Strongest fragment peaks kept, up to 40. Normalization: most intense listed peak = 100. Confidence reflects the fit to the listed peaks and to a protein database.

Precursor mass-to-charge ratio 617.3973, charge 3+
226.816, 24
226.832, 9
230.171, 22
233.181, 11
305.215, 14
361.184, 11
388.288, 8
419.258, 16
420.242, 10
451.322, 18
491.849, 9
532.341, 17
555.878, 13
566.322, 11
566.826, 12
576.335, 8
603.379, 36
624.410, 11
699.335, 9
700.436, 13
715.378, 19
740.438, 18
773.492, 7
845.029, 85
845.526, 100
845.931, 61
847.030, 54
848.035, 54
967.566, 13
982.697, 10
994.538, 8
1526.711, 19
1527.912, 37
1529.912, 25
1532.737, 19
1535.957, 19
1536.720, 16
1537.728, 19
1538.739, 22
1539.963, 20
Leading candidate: [+304.2071]-NIAHQVK[+304.2071]K[+304.2071]
Assignment confidence: confident, 99%
Bond coverage: 7 of 7; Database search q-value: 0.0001
Peak identities: tag ion 305.215 | b_1 419.258 | y_1 451.322 | y_3^2+ 491.849 | b_2 532.341 | y_4^2+ 555.878 | b_3 603.379 | y_5^2+ 624.410 | b_7^2+ 700.436 | b_4 740.438 | b_6 967.566 | y_3 982.697

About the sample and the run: The digesting enzyme was trypsin. For these measurements the instrument was Orbitrap Fusion Lumos.